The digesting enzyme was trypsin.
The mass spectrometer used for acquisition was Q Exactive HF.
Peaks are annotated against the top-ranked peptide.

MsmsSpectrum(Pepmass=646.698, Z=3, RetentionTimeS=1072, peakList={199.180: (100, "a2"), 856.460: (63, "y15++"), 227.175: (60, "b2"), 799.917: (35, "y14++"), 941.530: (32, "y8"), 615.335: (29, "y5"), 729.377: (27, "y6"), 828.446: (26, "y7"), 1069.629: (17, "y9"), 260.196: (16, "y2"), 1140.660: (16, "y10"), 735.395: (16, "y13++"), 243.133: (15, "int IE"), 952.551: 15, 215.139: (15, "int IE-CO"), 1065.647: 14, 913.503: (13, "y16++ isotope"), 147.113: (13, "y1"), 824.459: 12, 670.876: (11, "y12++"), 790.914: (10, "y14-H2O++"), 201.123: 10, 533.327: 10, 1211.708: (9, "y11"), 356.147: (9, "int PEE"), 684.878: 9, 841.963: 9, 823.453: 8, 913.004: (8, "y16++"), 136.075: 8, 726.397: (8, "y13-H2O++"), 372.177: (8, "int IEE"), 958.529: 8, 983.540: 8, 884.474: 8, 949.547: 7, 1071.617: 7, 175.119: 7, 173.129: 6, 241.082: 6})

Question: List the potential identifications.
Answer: LLIEEEAAKLVNPEELK, high

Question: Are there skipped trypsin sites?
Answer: It contains 1, located after K9.

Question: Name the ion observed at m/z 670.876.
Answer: m/z 670.876 is identified as y12++, representing the last 12 residues (EAAKLVNPEELK), charge 2+.